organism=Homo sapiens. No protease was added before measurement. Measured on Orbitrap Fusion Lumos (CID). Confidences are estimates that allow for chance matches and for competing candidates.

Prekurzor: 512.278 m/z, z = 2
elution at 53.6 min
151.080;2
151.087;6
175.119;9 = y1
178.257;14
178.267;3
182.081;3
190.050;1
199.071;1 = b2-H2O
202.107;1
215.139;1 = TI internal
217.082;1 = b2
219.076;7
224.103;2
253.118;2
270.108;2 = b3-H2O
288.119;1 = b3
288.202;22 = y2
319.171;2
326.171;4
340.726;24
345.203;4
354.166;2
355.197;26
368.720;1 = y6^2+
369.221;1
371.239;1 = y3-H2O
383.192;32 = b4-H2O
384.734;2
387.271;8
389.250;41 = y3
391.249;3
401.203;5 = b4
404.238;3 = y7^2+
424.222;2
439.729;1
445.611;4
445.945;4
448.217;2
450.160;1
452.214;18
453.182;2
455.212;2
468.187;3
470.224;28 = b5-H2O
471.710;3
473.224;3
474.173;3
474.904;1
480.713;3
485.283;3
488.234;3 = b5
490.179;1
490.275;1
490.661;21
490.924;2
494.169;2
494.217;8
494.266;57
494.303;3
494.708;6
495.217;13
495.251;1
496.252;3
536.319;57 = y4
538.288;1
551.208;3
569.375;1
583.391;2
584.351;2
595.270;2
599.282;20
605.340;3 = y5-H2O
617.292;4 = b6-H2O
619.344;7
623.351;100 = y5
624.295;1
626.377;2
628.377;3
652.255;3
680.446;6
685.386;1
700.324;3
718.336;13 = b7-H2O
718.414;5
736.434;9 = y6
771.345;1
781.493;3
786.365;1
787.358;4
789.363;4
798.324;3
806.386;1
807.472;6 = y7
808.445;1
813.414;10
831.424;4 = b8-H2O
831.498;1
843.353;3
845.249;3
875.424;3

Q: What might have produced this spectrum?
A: {"ESALSFTIR": "99%"}

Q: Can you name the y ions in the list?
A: y1, y2, y3, y4, y5, y6 and y7.